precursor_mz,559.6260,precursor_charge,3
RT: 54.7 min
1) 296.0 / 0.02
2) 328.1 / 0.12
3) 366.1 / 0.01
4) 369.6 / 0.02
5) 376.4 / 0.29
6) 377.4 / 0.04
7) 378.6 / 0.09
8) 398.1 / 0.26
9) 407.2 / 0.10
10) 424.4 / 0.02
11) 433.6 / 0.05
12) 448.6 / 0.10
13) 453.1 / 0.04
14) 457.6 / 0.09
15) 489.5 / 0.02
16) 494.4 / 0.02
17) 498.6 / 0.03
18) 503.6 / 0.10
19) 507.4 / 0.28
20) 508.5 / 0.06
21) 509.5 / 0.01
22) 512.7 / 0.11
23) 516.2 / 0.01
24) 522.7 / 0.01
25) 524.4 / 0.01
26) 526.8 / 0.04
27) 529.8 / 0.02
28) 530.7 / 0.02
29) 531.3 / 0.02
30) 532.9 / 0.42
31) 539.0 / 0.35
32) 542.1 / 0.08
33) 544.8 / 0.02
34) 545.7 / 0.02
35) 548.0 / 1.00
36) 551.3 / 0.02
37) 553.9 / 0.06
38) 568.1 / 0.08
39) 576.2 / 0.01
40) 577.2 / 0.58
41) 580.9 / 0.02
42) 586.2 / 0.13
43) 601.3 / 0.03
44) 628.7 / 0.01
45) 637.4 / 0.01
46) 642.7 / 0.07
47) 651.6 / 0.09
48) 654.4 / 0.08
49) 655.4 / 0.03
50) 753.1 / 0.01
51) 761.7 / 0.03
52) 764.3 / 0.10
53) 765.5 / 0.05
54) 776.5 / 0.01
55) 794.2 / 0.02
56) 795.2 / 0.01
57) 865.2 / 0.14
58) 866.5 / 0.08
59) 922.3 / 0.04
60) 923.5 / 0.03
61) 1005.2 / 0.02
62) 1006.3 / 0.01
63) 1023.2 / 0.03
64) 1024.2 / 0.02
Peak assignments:
376.4	y1
507.4	y2
654.4	y3
328.1	y3^2+
378.6	y4^2+
407.2	y5^2+
457.6	y6^2+
539.0	y7^2+
601.3	b3
764.3	b4
865.2	b5
512.7	b7^2+
586.2	b8^2+
651.6	b9^2+
577.2	b8-H2O^2+
553.9	parent-H2O^3+
377.4	y1 isotope
508.5	y2 isotope
655.4	y3 isotope
First choice: [TMT6plex]-LEEYTGTM[Oxidation]MK[TMT6plex] (prob. 0.99)
Modifications: a TMT 6/10/11-plex tag on the N-terminus, oxidation on M8 and a TMT 6/10/11-plex tag on K10
Elemental formula: C67[13C]8H123N13[15N]2O23S2
Theoretical neutral mass: 1675.8567 Da
Mass error: -0.3 ppm
Cleavages seen: 7 of 9
Species: Homo sapiens
Neutral mass: 1675.856 Da

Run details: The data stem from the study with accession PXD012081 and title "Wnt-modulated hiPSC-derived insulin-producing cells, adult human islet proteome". Species sampled: Homo sapiens. Sample conditions: run type: fraction series; material: hiPSC-derived pancreatic endocrine cells and adult pancreatic islets (mixed in TMT pool); extract: basic pH reversed-phase peptide fraction. The proteins had been digested by trypsin. MS/MS on Orbitrap Fusion, fragmentation by CID. Fragment tolerance: 0.5 m/z.